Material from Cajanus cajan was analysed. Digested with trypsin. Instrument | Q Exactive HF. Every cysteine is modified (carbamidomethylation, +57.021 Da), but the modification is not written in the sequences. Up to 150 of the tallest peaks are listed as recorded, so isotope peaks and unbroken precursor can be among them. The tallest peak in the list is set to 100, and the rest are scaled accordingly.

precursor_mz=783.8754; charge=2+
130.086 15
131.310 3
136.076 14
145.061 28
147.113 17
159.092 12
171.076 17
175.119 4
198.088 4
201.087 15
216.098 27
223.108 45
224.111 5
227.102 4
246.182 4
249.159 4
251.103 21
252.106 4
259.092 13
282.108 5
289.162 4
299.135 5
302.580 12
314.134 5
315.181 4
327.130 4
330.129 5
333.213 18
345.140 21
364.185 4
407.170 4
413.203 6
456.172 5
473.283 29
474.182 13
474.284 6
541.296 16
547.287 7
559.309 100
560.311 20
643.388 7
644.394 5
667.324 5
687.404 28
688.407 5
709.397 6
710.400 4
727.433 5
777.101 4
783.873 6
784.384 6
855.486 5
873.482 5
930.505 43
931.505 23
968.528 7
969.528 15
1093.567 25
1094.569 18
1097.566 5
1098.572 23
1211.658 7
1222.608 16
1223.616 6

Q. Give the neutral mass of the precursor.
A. Neutral mass: 1565.736 Da; formula: (m/z − 1.00728) × 2.

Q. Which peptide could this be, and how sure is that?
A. SGAEEYGWKPESVK
Match confidence: 99%

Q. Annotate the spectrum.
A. 130.086 y1-NH3, 136.076 Imm-Y, 145.061 b2, 147.113 y1, 159.092 Imm-W, 198.088 b3-H2O, 201.087 internal-AE, 216.098 b3, 227.102 internal-PE, 246.182 y2, 259.092 internal-EE, 314.134 internal-PES, 315.181 internal-WK, 327.130 b4-H2O, 330.129 internal-AEE, 333.213 y3, 345.140 b4, 407.170 internal-YGW, 413.203 internal-PESV, 456.172 b5-H2O, 474.182 b5, 541.296 y5-H2O, 547.287 y9^2, 559.309 y5, 560.311 y5 isotope, 667.324 y11-H2O^2, 687.404 y6, 688.407 y6 isotope, 783.873 p^2, 873.482 y7, 930.505 y8, 931.505 y8 isotope, 1093.567 y9, 1094.569 y9 isotope, 1222.608 y10, 1223.616 y10 isotope